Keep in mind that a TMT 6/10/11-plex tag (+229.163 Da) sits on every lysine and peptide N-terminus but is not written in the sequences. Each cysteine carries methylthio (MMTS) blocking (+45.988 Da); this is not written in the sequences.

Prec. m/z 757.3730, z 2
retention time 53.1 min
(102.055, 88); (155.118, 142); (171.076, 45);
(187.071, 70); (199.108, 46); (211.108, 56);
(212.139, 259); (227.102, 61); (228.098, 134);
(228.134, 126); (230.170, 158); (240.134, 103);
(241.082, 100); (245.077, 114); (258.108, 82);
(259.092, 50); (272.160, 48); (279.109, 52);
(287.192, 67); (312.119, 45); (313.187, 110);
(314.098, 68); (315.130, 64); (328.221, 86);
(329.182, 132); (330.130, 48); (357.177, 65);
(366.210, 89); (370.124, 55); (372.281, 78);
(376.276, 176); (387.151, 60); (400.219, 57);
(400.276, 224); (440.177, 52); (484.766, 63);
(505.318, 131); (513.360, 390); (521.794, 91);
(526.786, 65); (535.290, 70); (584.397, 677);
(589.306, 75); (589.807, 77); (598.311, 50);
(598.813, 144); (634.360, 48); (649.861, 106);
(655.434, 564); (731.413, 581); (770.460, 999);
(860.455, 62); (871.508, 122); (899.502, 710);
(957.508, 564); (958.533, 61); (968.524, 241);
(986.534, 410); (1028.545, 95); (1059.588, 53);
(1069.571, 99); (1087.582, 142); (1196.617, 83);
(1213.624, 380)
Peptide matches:
1. GILAADESTGS[Phospho]IA [confident]
Cleavages seen: 9 of 12
Cleavage: one end was not made by the enzyme
Matched peaks: 287.192 is b1, 400.276 is b2, 513.360 is b3, 584.397 is b4, 655.434 is b5, 770.460 is b6, 899.502 is b7, 986.534 is b8, 1087.582 is b9, 272.160 is y3-H3PO4, 329.182 is y4-H3PO4, 968.524 is b8-H2O, 1069.571 is b9-H2O, 1213.624 is b11-H3PO4, 372.281 is a2, 871.508 is a7, 1059.588 is a9, 187.071 is internal-AD, 245.077 is internal-DE, 258.108 is internal-AAD, 387.151 is internal-AADE, 102.055 is E immonium, 230.170 is whole tag

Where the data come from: Taxonomy: Mus musculus. The sample: strain: C57BL/6J; material: quadriceps muscle; extract: TiO2 phosphopeptide enrichment (acetyl-lysine flow-through); sex: male; mixed groups: young, aged, aged + Corylin, pooled reference. Digestion of the proteins employed trypsin. The peptides were measured on Orbitrap Fusion Lumos.